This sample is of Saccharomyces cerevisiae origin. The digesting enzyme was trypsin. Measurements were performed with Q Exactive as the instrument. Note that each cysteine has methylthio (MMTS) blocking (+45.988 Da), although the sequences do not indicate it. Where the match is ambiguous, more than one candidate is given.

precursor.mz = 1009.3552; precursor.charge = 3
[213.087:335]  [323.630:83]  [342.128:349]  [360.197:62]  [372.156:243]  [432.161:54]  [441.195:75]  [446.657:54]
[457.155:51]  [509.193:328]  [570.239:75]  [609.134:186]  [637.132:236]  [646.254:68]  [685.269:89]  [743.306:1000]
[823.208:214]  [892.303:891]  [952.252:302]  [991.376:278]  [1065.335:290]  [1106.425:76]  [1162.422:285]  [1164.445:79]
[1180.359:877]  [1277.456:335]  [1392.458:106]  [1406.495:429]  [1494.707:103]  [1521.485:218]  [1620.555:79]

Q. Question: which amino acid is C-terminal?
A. Arginine (R).

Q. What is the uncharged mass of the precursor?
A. 3025.044 Da, found by subtracting 1.00728 from the m/z and multiplying the difference by 3.

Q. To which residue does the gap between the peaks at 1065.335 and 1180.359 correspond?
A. The residue mass of aspartate (D) is 115.027, which matches the gap of 115.024.

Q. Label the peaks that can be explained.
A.
m/z 213.087: internal DP
m/z 323.630: y5^2
m/z 342.128: internal PDE
m/z 360.197: y3
m/z 372.156: y6^2
m/z 441.195: internal LDPD
m/z 446.657: y7^2
m/z 457.155: internal DPDE
m/z 509.193: y4
m/z 570.239: internal PDEVE
m/z 609.134: a5
m/z 637.132: b5
m/z 646.254: y5
m/z 685.269: internal PDEVED
m/z 743.306: y6
m/z 823.208: b6
m/z 892.303: y7
m/z 952.252: b7
m/z 991.376: y8
m/z 1065.335: b8
m/z 1162.422: y10
m/z 1180.359: b9
m/z 1277.456: y11
m/z 1392.458: b11
m/z 1406.495: y12
m/z 1521.485: b12
m/z 1620.555: b13

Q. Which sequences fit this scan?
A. CSNCHWELDPDEVEDGNVCPHCNAR
Estimated confidence: near certain, 99%

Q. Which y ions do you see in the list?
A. y3, y4, y5, y6, y7, y8, y10, y11 and y12.